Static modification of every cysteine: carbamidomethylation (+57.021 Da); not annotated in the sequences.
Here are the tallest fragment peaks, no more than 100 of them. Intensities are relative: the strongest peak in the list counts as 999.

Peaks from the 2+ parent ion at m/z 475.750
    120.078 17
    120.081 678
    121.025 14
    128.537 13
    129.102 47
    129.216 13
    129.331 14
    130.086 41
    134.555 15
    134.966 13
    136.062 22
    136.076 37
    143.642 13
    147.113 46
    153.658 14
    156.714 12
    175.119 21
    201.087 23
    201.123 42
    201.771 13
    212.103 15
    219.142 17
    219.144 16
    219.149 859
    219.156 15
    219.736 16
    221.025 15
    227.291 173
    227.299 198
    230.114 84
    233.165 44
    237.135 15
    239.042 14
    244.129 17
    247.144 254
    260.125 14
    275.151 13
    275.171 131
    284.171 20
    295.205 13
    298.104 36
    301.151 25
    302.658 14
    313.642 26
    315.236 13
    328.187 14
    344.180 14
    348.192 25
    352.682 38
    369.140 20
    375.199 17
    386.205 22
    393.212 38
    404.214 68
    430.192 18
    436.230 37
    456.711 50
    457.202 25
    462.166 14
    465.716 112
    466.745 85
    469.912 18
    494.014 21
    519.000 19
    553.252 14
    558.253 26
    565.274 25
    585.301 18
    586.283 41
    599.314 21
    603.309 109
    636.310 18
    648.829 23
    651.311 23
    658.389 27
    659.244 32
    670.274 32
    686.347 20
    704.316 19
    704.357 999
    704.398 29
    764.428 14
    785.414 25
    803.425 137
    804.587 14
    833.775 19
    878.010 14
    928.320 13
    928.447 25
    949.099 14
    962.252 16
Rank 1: FVTQAEGAK (prob. 99%)
Formula: C42H67N11O14 | Calculated monoisotopic mass: 949.4869 Da | Intensity explained: 70% | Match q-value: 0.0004 | Species: Homo sapiens | Neutral mass: 949.485 Da
Peak labels:
ion	m/z
immonium F	120.081
y1-H2O	129.102
y1-NH3	130.086
y1	147.113
AE internal	201.087
y2-NH3	201.123
TQ-H2O internal	212.103
a2	219.149
TQ internal	230.114
b2	247.144
y3	275.171
TQA internal	301.151
b3	348.192
y7²⁺	352.682
y4-H2O	386.205
y8-H2O²⁺	393.212
y4	404.214
TQAE internal	430.192
prec-H2O²⁺	466.745
y6-H2O	585.301
y6-NH3	586.283
y6	603.309
y7-H2O	686.347
y7	704.357
y8-H2O	785.414
y8	803.425

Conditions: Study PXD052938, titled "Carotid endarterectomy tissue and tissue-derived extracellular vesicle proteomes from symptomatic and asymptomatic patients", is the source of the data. Species of origin: Homo sapiens. Tissue was pulverised and extracted in RIPA buffer. EVs were isolated by collagenase digestion, size exclusion chromatography and density gradient ultracentrifugation. Digestion used the PreOmics iST kit (Lys-C/trypsin). Label-free LC-MS/MS was run on an Orbitrap Exploris 480. The protein sample was treated with trypsin for digestion. Spectra were recorded on Orbitrap Exploris 480 using HCD fragmentation.